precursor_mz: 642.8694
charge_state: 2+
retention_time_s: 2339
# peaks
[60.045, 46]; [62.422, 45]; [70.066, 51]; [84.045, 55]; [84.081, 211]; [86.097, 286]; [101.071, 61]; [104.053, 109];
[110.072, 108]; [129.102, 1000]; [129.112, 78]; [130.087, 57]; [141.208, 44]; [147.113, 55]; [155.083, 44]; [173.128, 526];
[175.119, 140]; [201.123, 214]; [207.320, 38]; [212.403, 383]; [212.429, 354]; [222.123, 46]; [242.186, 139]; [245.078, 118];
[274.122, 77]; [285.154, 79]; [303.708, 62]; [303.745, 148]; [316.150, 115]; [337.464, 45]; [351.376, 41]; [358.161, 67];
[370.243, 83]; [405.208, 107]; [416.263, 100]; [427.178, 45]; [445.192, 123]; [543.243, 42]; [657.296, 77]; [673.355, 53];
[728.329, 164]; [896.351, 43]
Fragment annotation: imm(E-H2O) at 84.045, imm(K-NH3) at 84.081, imm(L/I) at 86.097, imm(Q) at 101.071, imm(R) at 129.112, y1 at 175.119, b2 at 242.186, b3 at 370.243, y4 at 416.263, y6 at 673.355
Best match: IKQELQEAGLR [fairly high]
PTMs: none; Molecular formula: C55H97N17O18; Calculated monoisotopic mass: 1283.7197 Da; Precursor error: +3.5 ppm; Bonds covered: 5 of 10; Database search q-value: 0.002; Source protein: Threonine--tRNA ligase (thrS, A0A3F3GWV5); Protein positions: 570-580; Precursor neutral mass: 1283.724 Da; Order taken from the database: I1-K2, E4-L5, Q6-E7, A8-L10
Likely interfering peptide: SLDEIAHDTER (2+, m/z 643.30): b2 at 201.123, b3 at 316.150, y3 at 405.208, b4 at 445.192, y5 at 657.296, y6 at 728.329

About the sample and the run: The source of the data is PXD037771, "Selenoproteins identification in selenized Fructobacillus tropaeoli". The sample is from Fructobacillus tropaeoli. The sample: strain: CRL 2034; material: cell-free extract; medium: MRSf; time: 24 h growth; extract: size-exclusion chromatography selenium peak fraction, trypsin digest. The proteins underwent trypsin digestion. Spectra were recorded on Q Exactive HF using HCD fragmentation.